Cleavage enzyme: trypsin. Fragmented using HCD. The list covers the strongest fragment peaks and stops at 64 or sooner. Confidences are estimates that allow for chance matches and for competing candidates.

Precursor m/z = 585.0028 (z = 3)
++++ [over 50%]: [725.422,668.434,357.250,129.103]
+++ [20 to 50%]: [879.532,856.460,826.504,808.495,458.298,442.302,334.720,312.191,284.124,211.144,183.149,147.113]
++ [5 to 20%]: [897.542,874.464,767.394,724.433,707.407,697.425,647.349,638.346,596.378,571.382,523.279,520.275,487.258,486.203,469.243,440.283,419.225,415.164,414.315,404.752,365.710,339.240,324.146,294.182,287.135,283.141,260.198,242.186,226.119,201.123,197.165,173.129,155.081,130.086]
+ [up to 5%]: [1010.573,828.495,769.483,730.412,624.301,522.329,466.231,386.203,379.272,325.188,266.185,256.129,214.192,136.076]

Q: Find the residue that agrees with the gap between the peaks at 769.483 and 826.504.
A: A gap of 57.021 fits glycine (G), residue mass 57.021.

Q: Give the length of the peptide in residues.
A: The peptide has 17 residues.

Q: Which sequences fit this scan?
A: KISLPGQ[+0.9840]MAGTPITPLK
Probability correct: 99%
Other candidates: none

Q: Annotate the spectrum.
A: 147.113 = y1, 260.198 = y2, 357.250 = y3, 458.298 = y4, 571.382 = y5, 668.434 = y6, 334.720 = y6++, 769.483 = y7, 826.504 = y8, 897.542 = y9, 242.186 = b2, 442.302 = b4, 596.378 = b6, 725.422 = b7, 856.460 = b8, 129.103 = y1-H2O, 130.086 = y1-NH3, 339.240 = y3-H2O, 440.283 = y4-H2O, 808.495 = y8-H2O, 404.752 = y8-H2O++, 879.532 = y9-H2O, 1010.573 = y10-H2O, 647.349 = y13-H2O++, 312.191 = b3-NH3, 522.329 = b5-NH3, 707.407 = b7-H2O, 214.192 = a2, 697.425 = a7, 155.081 = PG internal, 173.129 = IS-CO internal, 201.123 = IS internal, 256.129 = GTP internal, 284.124 = PGQ[+0.9840] internal, 415.164 = PGQ[+0.9840]M internal, 486.203 = PGQ[+0.9840]MA internal
Another precursor seems to contribute: LPQVAEEISGPLTSANK (3+, m/z 585.32): 211.144 = b2, 419.225 = y4, 520.275 = y5, 638.346 = b6, 730.412 = y7, 767.394 = b7, 874.464 = y9